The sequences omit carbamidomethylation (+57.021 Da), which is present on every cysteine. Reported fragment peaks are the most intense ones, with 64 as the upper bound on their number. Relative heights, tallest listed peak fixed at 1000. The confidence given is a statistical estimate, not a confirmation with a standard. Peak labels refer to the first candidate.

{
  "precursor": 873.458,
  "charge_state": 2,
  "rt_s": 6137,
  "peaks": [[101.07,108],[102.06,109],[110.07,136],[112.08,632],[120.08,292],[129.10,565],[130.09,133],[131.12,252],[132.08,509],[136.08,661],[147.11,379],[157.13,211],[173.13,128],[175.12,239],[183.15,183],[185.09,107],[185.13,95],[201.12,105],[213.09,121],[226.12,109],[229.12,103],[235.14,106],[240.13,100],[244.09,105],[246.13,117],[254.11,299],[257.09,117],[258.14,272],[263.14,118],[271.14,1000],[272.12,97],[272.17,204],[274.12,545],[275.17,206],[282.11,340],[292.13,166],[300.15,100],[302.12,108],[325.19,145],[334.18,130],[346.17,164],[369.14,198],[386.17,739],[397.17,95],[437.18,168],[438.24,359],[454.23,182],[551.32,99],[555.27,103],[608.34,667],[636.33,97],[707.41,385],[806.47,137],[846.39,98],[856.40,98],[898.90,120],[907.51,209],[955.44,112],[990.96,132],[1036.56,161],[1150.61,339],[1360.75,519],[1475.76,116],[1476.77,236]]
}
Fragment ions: y(1) 147.11, y(2) 275.17, y(3) 438.24, y(4) 551.32, y(5) 608.34, y(6) 707.41, y(7) 806.47, y(9) 1036.56, y(10) 1150.61, y(12) 1360.75, y(13) 1475.76, b(2) 271.14, b(3) 386.17, y(1)-H2O 129.10, y(1)-NH3 130.09, y(2)-NH3 258.14, b(2)-NH3 254.11, b(3)-NH3 369.14, internal TV-CO 173.13, internal DP-CO 185.09, internal TV 201.12, internal DP 213.09, internal NE 244.09, internal YQ 292.13, internal PLN 325.19, internal GLY 334.18, internal PLNE 454.23, internal PLNET 555.27, imm(Q) 101.07, imm(E) 102.06, imm(Y) 136.08
Suggested sequence: [Formyl]-NKDPLNETVVGLYQK
Estimated probability: 75%
Not ruled out: NK[Formyl]DPLNETVVGLYQK [15%]

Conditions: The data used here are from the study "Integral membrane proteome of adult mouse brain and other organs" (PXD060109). Organism: Mus musculus. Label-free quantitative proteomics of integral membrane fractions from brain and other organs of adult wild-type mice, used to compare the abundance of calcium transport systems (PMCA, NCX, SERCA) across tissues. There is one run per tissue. The sample: genotype: wild type; material: skeletal muscle; extract: integral membrane fraction (carbonate-extracted); time: adult. The digest was prepared with trypsin.